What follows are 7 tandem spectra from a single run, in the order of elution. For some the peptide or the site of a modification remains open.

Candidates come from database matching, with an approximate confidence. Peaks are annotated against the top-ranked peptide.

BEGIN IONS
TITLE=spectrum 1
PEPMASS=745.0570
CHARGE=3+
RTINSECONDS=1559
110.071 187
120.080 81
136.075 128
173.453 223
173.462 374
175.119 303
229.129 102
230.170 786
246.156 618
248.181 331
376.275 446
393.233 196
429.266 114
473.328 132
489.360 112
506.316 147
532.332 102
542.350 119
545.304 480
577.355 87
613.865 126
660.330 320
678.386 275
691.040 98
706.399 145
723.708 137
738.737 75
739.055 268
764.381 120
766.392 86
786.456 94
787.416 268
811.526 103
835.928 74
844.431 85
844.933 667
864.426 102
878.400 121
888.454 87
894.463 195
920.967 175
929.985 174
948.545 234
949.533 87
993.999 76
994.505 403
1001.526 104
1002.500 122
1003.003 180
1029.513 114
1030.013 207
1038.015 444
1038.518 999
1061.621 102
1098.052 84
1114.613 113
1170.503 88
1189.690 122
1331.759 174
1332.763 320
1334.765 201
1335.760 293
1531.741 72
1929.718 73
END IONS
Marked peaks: 230.170 is cleaved tag; 844.933 is b9(2+); 246.156 is y2; 545.304 is y5; 994.505 is b12(2+); 660.330 is y6; 175.119 is y1; 678.386 is b7(2+); 787.416 is b8(2+); 739.055 is prec-H2O(3+); 393.233 is b1; 894.463 is b10(2+); 920.967 is y13(2+); 929.985 is b11(2+); 506.316 is b2; 706.399 is b4; 136.075 is Y immonium; 613.865 is b6(2+); 878.400 is y7; 764.381 is y10(2+); 229.129 is y2-NH3; 532.332 is b5(2+); 864.426 is y12(2+); 1170.503 is y9; 577.355 is b3; 835.928 is b9-H2O(2+)
Best candidate: [TMT6plex]-YLAEK[TMT6plex]YEW[Dioxidation]DVAEAR
Certainty: 90%
Lower-ranked matches: none close
Monoisotopic mass: 2232.1468 Da
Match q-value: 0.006
Protein: Elongation factor 2 (EEF2, P13639)
Observed mass: 2232.149 Da

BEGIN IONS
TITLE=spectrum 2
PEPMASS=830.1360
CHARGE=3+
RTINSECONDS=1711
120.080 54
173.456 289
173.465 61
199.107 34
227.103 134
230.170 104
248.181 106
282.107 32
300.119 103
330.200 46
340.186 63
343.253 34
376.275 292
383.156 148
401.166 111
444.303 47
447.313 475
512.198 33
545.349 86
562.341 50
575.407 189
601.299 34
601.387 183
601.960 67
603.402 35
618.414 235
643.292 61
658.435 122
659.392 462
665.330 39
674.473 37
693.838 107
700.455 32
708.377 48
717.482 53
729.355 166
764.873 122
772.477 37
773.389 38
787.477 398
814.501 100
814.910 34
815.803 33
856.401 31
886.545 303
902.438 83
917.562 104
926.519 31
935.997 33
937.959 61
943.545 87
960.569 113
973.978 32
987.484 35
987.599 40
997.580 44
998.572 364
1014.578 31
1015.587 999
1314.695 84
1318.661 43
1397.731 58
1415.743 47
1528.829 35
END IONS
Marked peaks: 447.313 is y2; 659.392 is b4; 376.275 is y1; 601.387 is y4; 230.170 is cleaved tag; 700.455 is y5; 926.519 is b6-H2O
Best candidate: [TMT6plex]-TQVTREAISLVC[Carbamidomethyl]EAVPGAK[TMT6plex] as its M+1 isotope
Certainty: 45%
Lower-ranked matches: none close
Observed mass: 2487.386 Da (M+1 peak)

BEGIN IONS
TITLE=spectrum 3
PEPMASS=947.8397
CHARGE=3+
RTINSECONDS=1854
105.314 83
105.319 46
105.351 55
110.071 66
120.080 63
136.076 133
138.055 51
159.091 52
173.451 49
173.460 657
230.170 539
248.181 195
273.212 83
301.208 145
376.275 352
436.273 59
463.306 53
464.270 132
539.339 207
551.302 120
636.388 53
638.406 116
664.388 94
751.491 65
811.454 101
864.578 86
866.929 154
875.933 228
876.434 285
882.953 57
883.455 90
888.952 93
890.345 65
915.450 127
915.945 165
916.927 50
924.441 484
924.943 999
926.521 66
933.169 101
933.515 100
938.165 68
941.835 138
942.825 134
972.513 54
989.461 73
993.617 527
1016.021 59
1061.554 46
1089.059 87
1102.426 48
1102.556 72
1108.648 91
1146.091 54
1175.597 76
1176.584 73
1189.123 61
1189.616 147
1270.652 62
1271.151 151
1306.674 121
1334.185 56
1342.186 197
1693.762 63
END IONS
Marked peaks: 924.943 is b14(2+) M+1; 230.170 is cleaved tag; 993.617 is y6; 924.441 is b14(2+); 376.275 is y1; 539.339 is y2; 866.929 is b13(2+); 1271.151 is y19(2+) M+1; 1189.616 is y18(2+) M+1; 301.208 is b1; 941.835 is prec-NH3(3+); 136.076 is Y immonium; 464.270 is b2; 551.302 is b3; 638.406 is y3; 811.454 is b5; 664.388 is b4; 1108.648 is y7; 1089.059 is y16(2+); 864.578 is y5; 273.212 is a1; 1175.597 is b8; 751.491 is y4; 120.080 is F immonium; 1270.652 is y19(2+); 1189.123 is y18(2+); 436.273 is a2; 636.388 is a4; 1061.554 is b7
Best candidate: [TMT6plex]-AYSLFSYNTQGRDN[Deamidated]ELLVYK[TMT6plex] as its M+1 isotope
Certainty: 90%
Lower-ranked matches: none close
Monoisotopic mass: 2839.4798 Da
Protein: Serum amyloid P-component (APCS, P02743)
Observed mass: 2840.497 Da (M+1 peak)

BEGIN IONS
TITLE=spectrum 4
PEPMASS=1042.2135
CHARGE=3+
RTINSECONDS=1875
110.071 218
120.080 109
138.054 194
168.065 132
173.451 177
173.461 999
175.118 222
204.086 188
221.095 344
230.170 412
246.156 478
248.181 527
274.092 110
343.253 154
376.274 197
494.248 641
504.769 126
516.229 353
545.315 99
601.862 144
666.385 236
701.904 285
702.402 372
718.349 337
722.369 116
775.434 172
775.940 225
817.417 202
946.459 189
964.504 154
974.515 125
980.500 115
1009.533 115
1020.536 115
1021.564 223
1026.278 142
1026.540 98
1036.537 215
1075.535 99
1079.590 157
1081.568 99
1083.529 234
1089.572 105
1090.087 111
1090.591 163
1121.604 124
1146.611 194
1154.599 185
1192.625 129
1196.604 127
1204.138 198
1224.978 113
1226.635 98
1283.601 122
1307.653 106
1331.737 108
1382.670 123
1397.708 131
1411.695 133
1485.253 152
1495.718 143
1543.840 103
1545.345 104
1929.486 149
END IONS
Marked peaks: 246.156 is y2; 230.170 is cleaved tag; 702.402 is b8(2+) M+1; 718.349 is y6; 701.904 is b8(2+); 666.385 is b7(2+); 1083.529 is y9; 775.940 is b9(2+) M+1; 175.118 is y1; 110.071 is H immonium; 817.417 is y7; 946.459 is y8; 775.434 is b9(2+); 964.504 is b12(2+); 601.862 is b6(2+); 1411.695 is y12; 1196.604 is y10; 120.080 is F immonium; 1089.572 is b14(2+); 545.315 is b5(2+)
Best candidate: [TMT6plex]-K[TMT6plex]EPFELEAFYTNLHEVPYPDAR as its M+1 isotope
Certainty: 98%
Lower-ranked matches: none close
Monoisotopic mass: 3122.6119 Da
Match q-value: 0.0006
Protein: Heat shock 70 kDa protein 4L (HSPA4L, O95757)
Observed mass: 3123.619 Da (M+1 peak)

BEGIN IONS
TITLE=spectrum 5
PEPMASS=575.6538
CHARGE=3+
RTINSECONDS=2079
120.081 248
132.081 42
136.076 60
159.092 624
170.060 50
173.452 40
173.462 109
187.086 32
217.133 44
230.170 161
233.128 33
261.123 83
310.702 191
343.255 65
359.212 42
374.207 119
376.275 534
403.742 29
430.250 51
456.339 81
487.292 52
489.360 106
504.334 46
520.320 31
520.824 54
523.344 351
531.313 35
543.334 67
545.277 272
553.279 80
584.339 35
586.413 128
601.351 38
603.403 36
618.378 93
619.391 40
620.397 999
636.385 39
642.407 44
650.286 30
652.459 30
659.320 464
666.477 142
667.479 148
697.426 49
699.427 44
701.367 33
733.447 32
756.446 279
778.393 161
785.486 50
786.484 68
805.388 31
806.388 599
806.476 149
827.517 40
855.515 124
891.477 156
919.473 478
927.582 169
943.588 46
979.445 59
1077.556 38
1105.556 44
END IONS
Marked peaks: 620.397 is y3; 159.092 is W immonium; 806.388 is b5; 376.275 is y1; 919.473 is b6; 659.320 is b4; 523.344 is y2; 545.277 is b3; 120.081 is F immonium; 310.702 is y3(2+); 230.170 is cleaved tag; 778.393 is a5; 891.477 is a6; 806.476 is y4; 430.250 is b2; 1105.556 is b7; 359.212 is b1; 1077.556 is a7; 403.742 is y4(2+)
Best candidate: [TMT6plex]-EAN[Deamidated]NFLWPFK[TMT6plex]
Certainty: 98%
Lower-ranked matches: none close
Monoisotopic mass: 1723.9339 Da
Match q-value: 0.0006
Protein: Large ribosomal subunit protein uL30 (RPL7, P18124)
Observed mass: 1723.940 Da

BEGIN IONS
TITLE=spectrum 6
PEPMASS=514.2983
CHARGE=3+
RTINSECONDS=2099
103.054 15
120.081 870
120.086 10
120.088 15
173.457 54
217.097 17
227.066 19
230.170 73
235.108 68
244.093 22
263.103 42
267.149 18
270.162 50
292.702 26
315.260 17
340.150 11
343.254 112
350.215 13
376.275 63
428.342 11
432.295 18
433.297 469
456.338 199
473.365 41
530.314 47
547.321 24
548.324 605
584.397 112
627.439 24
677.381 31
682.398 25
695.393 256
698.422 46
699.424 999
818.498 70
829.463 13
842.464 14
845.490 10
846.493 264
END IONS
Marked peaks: 699.424 is b4; 120.081 is F immonium; 548.324 is y3; 433.297 is y2; 846.493 is b5; 695.393 is y4; 456.338 is b2; 584.397 is b3; 343.254 is b1; 230.170 is cleaved tag; 818.498 is a5; 235.108 is internal-DF-CO; 376.275 is y1; 530.314 is y3-H2O; 263.103 is internal-DF; 677.381 is y4-H2O; 682.398 is b4-NH3; 244.093 is internal-QD; 315.260 is a1; 842.464 is y5; 829.463 is b5-NH3; 428.342 is a2
Best candidate: [TMT6plex]-LLQDFFN[Deamidated]GK[TMT6plex]
Certainty: 99%
Lower-ranked matches: none close
Monoisotopic mass: 1539.8703 Da
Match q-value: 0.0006
Observed mass: 1539.873 Da

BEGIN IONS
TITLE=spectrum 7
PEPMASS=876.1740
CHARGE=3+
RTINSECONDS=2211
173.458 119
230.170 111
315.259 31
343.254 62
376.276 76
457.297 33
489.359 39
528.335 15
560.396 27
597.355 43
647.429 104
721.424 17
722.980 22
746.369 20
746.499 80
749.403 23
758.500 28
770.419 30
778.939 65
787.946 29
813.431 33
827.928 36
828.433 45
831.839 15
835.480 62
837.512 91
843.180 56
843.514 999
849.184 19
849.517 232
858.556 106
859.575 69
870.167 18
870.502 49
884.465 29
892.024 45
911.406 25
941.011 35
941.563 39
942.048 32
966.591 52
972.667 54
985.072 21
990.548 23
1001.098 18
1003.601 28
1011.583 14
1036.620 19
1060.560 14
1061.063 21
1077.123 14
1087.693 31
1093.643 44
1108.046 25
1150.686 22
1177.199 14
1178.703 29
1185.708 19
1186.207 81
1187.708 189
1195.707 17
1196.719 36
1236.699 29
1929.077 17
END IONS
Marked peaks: 843.514 is prec-H3PO4(3+); 230.170 is cleaved tag; 858.556 is y12(2+); 647.429 is y4; 746.499 is y5; 376.276 is y1; 859.575 is y6; 778.939 is b11-H3PO4(2+); 343.254 is b1; 835.480 is b12-H3PO4(2+); 972.667 is y7; 966.591 is y14(2+); 870.502 is prec-NH3(3+); 828.433 is b11(2+) M+1; 892.024 is b13-H3PO4(2+); 1093.643 is y17-H3PO4(2+); 597.355 is b4-H3PO4; 941.563 is b14-H3PO4(2+); 489.359 is y2; 827.928 is b11(2+); 941.011 is b13(2+); 457.297 is b2; 813.431 is b6-H3PO4; 315.259 is a1; 1087.693 is y8; 770.419 is b10(2+); 884.465 is b12(2+); 758.500 is y10(2+); 560.396 is y3; 911.406 is b6; 990.548 is b14(2+); 722.980 is y9(2+); 985.072 is b15-H3PO4(2+); 1061.063 is b16-NH3(2+); 1036.620 is y16-H3PO4(2+); 1001.098 is y15-H3PO4(2+); 870.167 is prec-H2O(3+); 721.424 is b10-H3PO4(2+); 528.335 is b3
Best candidate: [TMT6plex]-INAS[Phospho]TDSLAK[TMT6plex]DLIVSALK[TMT6plex]
Certainty: 98%
Lower-ranked matches: none close
Monoisotopic mass: 2625.4963 Da
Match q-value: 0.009
Protein: A-kinase anchor protein 4 (AKAP4, Q5JQC9)
Observed mass: 2625.500 Da

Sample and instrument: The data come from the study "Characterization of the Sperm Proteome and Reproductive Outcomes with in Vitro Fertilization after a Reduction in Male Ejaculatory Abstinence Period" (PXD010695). The material is from Homo sapiens. Conditions of this sample: material: sperm from semen; clinical group: normal. Protein digestion was performed with trypsin. Which instrument and fragmentation? Orbitrap Fusion and HCD.